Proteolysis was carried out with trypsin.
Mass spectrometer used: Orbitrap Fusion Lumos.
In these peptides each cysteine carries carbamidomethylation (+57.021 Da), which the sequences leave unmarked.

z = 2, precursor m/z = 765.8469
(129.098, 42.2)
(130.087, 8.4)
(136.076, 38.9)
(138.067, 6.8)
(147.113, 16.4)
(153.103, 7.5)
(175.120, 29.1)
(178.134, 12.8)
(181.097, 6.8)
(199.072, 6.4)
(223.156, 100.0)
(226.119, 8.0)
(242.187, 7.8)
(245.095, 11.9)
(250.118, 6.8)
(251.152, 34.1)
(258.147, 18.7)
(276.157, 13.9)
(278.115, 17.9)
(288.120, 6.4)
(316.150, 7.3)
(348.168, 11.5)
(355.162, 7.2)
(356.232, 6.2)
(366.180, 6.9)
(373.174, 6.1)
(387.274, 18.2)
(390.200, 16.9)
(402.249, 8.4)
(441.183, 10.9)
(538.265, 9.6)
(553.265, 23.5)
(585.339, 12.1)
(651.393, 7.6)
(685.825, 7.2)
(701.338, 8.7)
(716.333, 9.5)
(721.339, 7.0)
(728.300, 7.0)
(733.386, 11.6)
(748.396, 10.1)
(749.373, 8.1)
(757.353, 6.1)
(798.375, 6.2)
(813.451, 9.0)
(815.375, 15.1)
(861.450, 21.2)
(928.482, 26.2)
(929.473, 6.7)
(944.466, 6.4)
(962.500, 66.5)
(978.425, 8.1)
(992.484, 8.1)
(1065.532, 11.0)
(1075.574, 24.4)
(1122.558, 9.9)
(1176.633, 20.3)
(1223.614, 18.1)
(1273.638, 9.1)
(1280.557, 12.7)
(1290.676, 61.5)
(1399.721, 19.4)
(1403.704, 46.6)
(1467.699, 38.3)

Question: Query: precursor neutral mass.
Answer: 1529.679 Da, calculated as (m/z − 1.00728) × 2.

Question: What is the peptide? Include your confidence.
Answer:
1. HIDTAYNYYNEK [confident, 99%]

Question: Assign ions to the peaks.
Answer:
y1-NH3	130.09
immonium Y	136.08
y1	147.11
a2	223.16
b2	251.15
y2-H2O	258.15
y2	276.16
DTA internal	288.12
b3-H2O	348.17
b3	366.18
y3-NH3	373.17
y3	390.20
b5	538.27
y4	553.27
b6	701.34
y5	716.33
b7	815.38
b8	978.43
y10	1280.56